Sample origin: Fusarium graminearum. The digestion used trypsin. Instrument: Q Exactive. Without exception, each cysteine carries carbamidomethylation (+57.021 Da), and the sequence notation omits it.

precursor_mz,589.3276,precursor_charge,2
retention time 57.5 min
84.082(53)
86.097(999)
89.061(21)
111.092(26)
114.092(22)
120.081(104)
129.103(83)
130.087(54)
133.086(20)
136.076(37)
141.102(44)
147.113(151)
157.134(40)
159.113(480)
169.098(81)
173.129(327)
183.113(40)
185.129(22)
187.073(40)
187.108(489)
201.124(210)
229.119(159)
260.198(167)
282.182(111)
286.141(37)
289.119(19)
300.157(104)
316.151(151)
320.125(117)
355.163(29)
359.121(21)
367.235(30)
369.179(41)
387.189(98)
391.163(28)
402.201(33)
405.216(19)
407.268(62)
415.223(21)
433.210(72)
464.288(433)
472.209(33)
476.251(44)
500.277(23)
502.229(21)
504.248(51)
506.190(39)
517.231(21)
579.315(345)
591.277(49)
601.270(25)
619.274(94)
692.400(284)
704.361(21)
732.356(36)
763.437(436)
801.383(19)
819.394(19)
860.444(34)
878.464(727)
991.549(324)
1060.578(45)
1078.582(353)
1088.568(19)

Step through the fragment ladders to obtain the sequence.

The neutral mass is 1176.641 Da for the 2+ precursor at m/z 589.3276.

y ladder as read from the C-terminus, with water plus a proton (19.018) as the base:
y1 147.113: +128.095 = K
y2 260.198: +113.085 = L/I
y3 407.268: +147.070 = F
y4 464.288: +57.020 = G
y5 579.315: +115.027 = D
y6 692.400: +113.085 = L/I
y7 763.437: +71.037 = A
y8 878.464: +115.027 = D
y9 991.549: +113.085 = L/I
y10 1078.582: +87.033 = S
MH+ minus the last y ion: 99.07 = V

Starting from a proton (1.007), the b series reads from the N-terminus:
b2 187.108: +186.101 = possibly S + V (order not shown)
b4 415.223: +228.115 = possibly D + L/I, or E + V (order not shown)

Result: VSLDAIDGFLK, 1176.639 Da (calculated). Telling L from I takes more than these masses.

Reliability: 99%
Fragment matches: imm(K-NH3) = 84.082, imm(L/I) = 86.097, imm(F) = 120.081, y1-H2O = 129.103, y1-NH3 = 130.087, y1 = 147.113, int. AI-CO = 157.134, a2 = 159.113, b2-H2O = 169.098, int. SL-CO = 173.129, int. SL-H2O = 183.113, int. AI = 185.129, int. DA = 187.073, b2 = 187.108, int. SL = 201.124, int. LD = 229.119, y2 = 260.198, b3-H2O = 282.182, int. IDG = 286.141, int. LDA = 300.157, int. SLD = 316.151, int. DGF = 320.125, int. SLDA = 387.189, y3 = 407.268, b4 = 415.223, int. IDGF = 433.210, y4 = 464.288, y5 = 579.315, y6 = 692.400, y7 = 763.437, y8 = 878.464, y9 = 991.549, y10-H2O = 1060.578, y10 = 1078.582